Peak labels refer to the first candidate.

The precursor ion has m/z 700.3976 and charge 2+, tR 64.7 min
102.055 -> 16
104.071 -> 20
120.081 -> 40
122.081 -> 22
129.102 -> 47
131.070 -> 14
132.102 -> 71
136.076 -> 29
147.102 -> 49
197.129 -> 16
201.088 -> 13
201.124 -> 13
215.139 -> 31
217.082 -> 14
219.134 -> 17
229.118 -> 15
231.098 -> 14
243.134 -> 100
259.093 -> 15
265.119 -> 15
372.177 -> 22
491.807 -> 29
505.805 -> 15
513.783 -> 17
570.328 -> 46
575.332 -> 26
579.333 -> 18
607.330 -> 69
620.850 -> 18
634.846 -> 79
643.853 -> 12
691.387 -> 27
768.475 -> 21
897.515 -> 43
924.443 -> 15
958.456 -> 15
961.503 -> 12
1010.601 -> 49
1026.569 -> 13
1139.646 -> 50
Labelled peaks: 132.102 is y1, 579.333 is y9^2, 643.853 is y10^2, 243.134 is b2, 768.475 is b6, 897.515 is b7, 1010.601 is b8, 505.805 is b8^2, 1139.646 is b9, 570.328 is b9^2, 634.846 is b10^2, 372.177 is y3-18, 215.139 is a2, 691.387 is precursor-18^2, 231.098 is int. EE-28, 259.093 is int. EE, 102.055 is imm E
Best match: LEKRLQEIEEL (0.90)
PTMs: none | Calculated mass: 1398.7718 Da | Bonds covered: 7 of 10 | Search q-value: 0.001 | From protein: SRSF protein kinase 2 (SRPK2, P78362) | Protein's organism: Homo sapiens

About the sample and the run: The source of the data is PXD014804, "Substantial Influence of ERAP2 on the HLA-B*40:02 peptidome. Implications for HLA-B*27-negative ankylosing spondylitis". The sample material stems from Homo sapiens. Conditions of this sample: strain: HMy2.C1R transfected with HLA-B*40:02; material: B lymphoblastoid cells; extract: HLA class I-bound peptides (W6/32 immunoaffinity, acid elution). The peptides under study were measured in the absence of a protease digestion step. Acquired on Q Exactive with HCD.